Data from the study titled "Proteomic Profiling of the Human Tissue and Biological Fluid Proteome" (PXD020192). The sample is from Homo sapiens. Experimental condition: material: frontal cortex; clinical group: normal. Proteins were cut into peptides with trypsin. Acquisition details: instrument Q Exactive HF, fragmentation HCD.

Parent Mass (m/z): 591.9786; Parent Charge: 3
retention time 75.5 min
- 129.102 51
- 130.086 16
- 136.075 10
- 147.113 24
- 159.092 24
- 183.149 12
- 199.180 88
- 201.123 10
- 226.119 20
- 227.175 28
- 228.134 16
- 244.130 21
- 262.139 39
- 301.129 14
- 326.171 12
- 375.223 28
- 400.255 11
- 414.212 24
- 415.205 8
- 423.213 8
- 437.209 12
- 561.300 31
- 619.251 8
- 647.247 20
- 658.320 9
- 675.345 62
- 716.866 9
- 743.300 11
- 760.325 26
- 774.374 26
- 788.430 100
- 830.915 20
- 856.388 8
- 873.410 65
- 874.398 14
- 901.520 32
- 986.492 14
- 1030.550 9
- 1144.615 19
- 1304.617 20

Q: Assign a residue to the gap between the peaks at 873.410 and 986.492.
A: A gap of 113.082 fits leucine or isoleucine (L/I), residue mass 113.084.

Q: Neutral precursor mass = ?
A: The expression (m/z − 1.00728) × 3 evaluates to 1772.914 Da.

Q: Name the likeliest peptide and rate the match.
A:
  ILDKC[Carbamidomethyl]NEIINWLDK (very high)

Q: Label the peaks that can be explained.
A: y1-H2O+ 129.10 | y1-NH3+ 130.09 | y1+ 147.11 | Imm-W 159.09 | a2+ 199.18 | b2+ 227.18 | IN internal 228.13 | y2-H2O+ 244.13 | y2+ 262.14 | NW internal 301.13 | y3+ 375.22 | INW internal 414.21 | b7++ 437.21 | y4+ 561.30 | y5-NH3+ 658.32 | y5+ 675.35 | y11++ 716.87 | y12++ 774.37 | y6+ 788.43 | y13++ 830.92 | b7-NH3+ 856.39 | b7+ 873.41 | y7+ 901.52 | b8+ 986.49 | y8+ 1030.55 | y9+ 1144.62 | y10+ 1304.62

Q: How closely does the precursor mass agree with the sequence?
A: The m/z calculates to 591.9783, so the error is +0.5 ppm.

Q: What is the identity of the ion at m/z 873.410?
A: The ion b7+ accounts for m/z 873.410: the first 7 residues (ILDKCNE), charge 1+.

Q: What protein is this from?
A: Heat shock cognate 71 kDa protein (HSPA8, P11142), residues 570 to 583.

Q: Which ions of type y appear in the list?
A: y1, y2, y3, y4, y5, y6, y7, y8, y9, y10, y11, y12 and y13.